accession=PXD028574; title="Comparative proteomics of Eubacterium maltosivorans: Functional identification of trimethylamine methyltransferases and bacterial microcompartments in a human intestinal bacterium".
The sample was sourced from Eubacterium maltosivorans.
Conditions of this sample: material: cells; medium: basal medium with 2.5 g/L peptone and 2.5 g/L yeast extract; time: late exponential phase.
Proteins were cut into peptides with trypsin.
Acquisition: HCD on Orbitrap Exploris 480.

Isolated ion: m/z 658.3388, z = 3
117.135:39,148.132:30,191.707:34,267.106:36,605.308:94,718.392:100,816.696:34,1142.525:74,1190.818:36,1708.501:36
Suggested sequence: KAEVNVDEGAEIIMDAIR - about even, 60%
Neutral mass: 1971.995 Da
Fragment assignments:
* 605.308 = y5
* 718.392 = y6
* 1142.525 = b11